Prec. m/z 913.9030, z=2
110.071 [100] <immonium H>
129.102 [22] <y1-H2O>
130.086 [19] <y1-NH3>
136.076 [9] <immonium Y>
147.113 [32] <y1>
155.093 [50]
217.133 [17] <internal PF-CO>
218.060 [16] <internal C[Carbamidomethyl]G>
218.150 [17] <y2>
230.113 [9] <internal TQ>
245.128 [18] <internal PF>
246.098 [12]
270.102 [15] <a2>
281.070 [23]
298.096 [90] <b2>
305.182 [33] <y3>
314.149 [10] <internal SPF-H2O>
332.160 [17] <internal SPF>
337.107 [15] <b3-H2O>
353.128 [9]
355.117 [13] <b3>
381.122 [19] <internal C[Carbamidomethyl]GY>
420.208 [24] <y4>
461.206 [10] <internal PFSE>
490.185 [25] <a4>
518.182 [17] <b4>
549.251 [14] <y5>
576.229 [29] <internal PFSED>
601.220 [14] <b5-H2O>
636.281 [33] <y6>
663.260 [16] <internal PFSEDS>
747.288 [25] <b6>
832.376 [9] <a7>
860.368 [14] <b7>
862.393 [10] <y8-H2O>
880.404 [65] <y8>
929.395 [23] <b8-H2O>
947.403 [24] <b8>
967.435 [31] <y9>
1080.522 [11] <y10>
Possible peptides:
#1 HC[Carbamidomethyl]GYTQLSPFSEDSAK | almost certain
Error: -1.5 ppm; Stretches of unproven order: H1-C2, T5-Q6, P9-F10

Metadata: Conditions of this sample: run type: standard. Peptides were fragmented with HCD. Material: synthetic peptides.